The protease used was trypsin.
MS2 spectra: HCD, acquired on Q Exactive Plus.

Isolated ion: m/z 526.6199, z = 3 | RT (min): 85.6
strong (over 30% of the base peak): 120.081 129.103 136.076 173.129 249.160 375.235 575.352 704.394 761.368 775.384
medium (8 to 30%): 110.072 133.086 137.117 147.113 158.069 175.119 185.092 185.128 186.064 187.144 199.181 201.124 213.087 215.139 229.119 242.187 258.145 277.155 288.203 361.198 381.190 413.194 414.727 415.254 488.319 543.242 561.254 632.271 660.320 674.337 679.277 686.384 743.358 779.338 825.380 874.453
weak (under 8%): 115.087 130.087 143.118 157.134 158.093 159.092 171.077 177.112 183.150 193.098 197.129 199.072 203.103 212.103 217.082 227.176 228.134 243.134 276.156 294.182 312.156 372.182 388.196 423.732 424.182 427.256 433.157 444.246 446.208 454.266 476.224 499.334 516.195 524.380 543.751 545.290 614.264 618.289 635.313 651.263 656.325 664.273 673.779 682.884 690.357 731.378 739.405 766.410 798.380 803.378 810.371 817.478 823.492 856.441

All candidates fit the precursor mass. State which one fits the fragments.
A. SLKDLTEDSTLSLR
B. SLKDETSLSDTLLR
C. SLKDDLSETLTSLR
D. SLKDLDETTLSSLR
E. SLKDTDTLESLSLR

Final answer: E, SLKDTDTLESLSLR. b and y ions matched: 6 for A, 10 for B, 5 for C, 6 for D and 14 for E.

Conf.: 0.99
Matched peaks:
158.093  y1-NH3+
173.129  a2+
175.119  y1+
201.124  b2+
288.203  y2+
372.182  b7-H2O++
375.235  y3+
381.190  b7++
433.157  internal DTDT
444.246  b4+
488.319  y4+
545.290  b5+
575.352  y5+
660.320  b6+
686.384  y6-H2O+
704.394  y6+
743.358  b7-H2O+
761.368  b7+
817.478  y7+
856.441  b8-H2O+
874.453  b8+